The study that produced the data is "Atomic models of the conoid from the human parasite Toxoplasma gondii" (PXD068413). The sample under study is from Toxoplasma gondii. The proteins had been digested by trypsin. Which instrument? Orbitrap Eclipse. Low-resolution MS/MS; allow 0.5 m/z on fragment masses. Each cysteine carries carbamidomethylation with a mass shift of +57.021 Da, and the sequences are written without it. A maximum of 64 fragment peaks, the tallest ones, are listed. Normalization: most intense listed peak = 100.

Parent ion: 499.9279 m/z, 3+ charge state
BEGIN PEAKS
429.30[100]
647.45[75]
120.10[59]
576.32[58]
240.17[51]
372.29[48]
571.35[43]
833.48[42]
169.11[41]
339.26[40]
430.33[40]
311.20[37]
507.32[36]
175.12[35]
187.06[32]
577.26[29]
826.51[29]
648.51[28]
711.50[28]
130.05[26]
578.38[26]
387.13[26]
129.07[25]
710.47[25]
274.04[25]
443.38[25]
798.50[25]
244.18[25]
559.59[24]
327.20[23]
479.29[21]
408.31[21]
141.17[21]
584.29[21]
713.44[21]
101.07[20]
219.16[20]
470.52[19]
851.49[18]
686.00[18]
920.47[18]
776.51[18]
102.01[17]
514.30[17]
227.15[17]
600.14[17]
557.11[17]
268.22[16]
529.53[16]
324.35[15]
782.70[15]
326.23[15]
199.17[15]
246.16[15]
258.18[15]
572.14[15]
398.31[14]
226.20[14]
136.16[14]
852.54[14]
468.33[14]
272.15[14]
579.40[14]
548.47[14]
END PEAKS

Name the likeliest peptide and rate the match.
APAVPAASGEAFGPQK, probability 0.99

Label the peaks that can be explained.
429.30: y4
647.45: y6
120.10: imm(F)
576.32: y5
240.17: b3
372.29: y3
833.48: y8
169.11: b2
339.26: b4
430.33: y4 iso1
507.32: b6
577.26: y5 iso1
648.51: y6 iso1
408.31: a5 or y8-H2O^2+
141.17: a2
851.49: b10
920.47: y9
776.51: y7
324.35: y6^2+ or b8-H2O^2+
258.18: y2-NH3